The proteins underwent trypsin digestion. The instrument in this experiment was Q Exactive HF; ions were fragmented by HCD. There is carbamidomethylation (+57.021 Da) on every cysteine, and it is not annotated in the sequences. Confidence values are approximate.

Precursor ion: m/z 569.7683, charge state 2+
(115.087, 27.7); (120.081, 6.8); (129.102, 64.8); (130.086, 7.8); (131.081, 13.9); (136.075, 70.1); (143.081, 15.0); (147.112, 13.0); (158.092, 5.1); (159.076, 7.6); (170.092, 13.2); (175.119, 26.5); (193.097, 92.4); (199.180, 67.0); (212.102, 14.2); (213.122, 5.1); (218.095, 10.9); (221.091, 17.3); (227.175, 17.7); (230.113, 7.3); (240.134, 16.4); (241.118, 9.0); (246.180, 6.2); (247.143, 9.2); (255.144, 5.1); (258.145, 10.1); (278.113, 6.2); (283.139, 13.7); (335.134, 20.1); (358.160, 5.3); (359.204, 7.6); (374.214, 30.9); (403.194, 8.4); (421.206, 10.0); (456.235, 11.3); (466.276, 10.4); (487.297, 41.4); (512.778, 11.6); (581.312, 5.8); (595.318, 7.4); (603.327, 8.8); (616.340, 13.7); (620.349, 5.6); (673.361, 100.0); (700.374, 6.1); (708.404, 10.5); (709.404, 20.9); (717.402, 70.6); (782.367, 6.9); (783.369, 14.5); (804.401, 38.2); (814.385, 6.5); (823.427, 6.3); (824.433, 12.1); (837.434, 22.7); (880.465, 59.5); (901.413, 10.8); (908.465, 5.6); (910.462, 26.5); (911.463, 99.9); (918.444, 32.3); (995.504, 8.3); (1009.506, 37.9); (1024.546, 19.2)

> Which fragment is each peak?
y1 (175.119), y4 (374.214), y5 (487.297), y6 (616.340), y7 (673.361), y8 (804.401), y9 (918.444), b2 (221.091), b3 (335.134), y1-NH3 (158.092), y9-NH3 (901.413), a2 (193.097), immonium Y (136.075)

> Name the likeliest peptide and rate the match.
GYNMGELGAAR
Assignment confidence: almost certain
Probable co-eluting peptide: LLSDLEYRK, 2+, precursor 568.82. Ions: y1 (147.112), b2 (227.175), y3 (466.276), y4 (595.318), y5 (708.404), y6 (823.427), y7 (910.462)